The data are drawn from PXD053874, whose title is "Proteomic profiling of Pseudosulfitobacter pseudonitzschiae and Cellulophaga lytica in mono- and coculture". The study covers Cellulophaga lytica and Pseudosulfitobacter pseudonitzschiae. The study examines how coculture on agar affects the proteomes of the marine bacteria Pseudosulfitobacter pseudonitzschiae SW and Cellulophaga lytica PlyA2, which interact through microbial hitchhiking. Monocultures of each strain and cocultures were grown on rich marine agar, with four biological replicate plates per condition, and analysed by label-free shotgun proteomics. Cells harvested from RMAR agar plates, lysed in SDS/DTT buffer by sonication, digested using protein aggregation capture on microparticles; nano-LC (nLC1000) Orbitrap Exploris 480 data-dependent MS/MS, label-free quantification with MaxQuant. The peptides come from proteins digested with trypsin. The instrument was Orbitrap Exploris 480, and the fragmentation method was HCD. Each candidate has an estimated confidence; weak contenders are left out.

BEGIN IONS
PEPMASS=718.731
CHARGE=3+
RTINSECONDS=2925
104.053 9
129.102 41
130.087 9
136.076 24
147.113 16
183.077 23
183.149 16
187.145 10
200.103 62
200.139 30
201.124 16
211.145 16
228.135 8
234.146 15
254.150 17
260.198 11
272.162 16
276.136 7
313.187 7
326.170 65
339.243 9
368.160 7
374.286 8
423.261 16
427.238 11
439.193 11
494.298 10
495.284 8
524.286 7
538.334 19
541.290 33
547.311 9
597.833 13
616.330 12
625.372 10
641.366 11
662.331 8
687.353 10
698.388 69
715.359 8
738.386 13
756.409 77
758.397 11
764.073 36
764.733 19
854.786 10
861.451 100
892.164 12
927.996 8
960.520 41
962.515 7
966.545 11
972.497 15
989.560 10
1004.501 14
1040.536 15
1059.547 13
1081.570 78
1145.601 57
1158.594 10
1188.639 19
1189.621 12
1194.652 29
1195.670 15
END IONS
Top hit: KIGPAASMPLDIVYGFAYLK
Estimated confidence: 0.99
Could also be: -
Chemical formula: C103H160N22O26S
Theoretical neutral mass: 2153.1595 Da
Share of listed intensity explained: 58%
Bond coverage: 14 of 19
Protein's organism: Cellulophaga lytica
Neutral mass: 2153.171 Da
Termini: one end was not made by the enzyme
Stretches of unproven order: K1-A6
Fragment matches:
104.05: immonium M
129.10: y1-H2O
130.09: y1-NH3
136.08: immonium Y
147.11: y1
183.15: internal-PL-CO
211.15: internal-PL
260.20: y2
276.14: internal-GFA
313.19: b7²⁺
326.17: internal-PLD
368.16: internal-YGF
423.26: y3
427.24: b9²⁺
494.30: y4
538.33: b6
541.29: b11²⁺
597.83: b12²⁺
625.37: b7
641.37: y5
698.39: y6
756.41: b8
861.45: y7
960.52: y8
966.55: b10
1081.57: b11
1188.64: y10
1194.65: b12